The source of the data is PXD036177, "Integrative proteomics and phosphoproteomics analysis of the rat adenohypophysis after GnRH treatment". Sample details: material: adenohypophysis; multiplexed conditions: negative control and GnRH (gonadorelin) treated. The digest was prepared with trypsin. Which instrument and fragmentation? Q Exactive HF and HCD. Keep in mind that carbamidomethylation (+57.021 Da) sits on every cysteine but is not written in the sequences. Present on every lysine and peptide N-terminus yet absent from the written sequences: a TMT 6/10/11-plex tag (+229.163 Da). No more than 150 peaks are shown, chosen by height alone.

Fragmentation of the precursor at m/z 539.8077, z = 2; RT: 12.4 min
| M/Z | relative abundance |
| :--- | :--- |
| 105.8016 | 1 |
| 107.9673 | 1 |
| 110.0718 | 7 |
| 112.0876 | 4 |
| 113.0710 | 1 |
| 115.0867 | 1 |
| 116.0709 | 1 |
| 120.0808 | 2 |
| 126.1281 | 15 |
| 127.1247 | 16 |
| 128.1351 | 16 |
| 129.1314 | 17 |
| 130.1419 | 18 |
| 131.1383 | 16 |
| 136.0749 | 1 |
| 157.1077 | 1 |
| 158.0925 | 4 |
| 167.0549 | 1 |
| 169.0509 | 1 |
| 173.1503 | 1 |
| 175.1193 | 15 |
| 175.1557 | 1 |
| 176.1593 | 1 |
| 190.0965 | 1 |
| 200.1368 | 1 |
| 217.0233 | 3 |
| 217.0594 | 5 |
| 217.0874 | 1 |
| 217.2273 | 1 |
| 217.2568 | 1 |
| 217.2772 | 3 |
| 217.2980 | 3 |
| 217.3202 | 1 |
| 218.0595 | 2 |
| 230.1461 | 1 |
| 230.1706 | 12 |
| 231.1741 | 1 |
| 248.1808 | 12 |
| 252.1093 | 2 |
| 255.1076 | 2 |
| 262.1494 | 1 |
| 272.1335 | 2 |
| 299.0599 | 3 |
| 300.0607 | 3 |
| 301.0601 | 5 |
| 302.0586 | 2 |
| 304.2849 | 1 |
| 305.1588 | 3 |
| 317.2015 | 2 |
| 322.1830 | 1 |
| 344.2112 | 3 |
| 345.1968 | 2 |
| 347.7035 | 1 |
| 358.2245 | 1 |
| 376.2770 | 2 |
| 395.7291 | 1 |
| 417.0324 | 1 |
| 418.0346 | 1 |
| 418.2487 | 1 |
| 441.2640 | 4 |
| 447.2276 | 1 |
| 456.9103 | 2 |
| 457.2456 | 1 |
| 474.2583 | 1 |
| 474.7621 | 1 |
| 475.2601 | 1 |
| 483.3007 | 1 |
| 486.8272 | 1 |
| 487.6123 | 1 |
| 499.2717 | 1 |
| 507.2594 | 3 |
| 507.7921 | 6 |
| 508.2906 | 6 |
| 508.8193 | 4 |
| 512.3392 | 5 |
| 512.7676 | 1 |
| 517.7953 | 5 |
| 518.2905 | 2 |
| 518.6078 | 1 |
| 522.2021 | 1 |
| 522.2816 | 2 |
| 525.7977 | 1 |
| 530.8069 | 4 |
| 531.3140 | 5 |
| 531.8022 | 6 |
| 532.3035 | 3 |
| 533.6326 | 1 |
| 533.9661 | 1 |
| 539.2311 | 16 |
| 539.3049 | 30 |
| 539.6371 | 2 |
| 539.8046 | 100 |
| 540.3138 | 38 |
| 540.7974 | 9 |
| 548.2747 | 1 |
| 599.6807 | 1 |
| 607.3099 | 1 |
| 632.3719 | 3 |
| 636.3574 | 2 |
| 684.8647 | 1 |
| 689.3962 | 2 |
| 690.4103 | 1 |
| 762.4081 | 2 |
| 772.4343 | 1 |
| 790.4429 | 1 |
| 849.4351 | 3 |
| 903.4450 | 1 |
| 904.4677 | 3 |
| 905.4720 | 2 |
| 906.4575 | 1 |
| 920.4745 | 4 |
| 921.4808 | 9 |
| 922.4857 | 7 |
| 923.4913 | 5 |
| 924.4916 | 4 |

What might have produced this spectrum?
STLTGTNR
Estimated probability: 0.99

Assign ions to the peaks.
175.1193 y1 +R; 447.2276 y4 +GTN; 548.2747 y5 +T; 762.4081 y7 +TL; 317.2015 b1 +S; 418.2487 b2 +T; 632.3719 b4 +LT; 689.3962 b5 +G; 790.4429 b6 +T; 157.1077 y1-18; 158.0925 y1-17; 272.1335 y2-17; 322.1830 y6-18^2; 772.4343 b6-18; 530.8069 parent-18^2; 539.8046 parent^2; 112.0876 immonium R-17; 230.1706 cleaved tag; 126.1281 reporter ion; 127.1247 reporter ion; 128.1351 reporter ion; 129.1314 reporter ion; 130.1419 reporter ion; 131.1383 reporter ion; 231.1741 cleaved tag+i

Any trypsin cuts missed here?
Missed cleavages: none.

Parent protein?
Low-density lipoprotein receptor-related protein 2 (Lrp2, P98158), residues 2579 to 2586; number of other genes with the same peptide: 1.

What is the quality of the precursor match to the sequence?
Calculation gives m/z 539.8063, hence an error of +2.5 ppm.

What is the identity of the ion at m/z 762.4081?
Ion y7 is the peak at m/z 762.4081: the last 7 residues (TLTGTNR), charge 1+.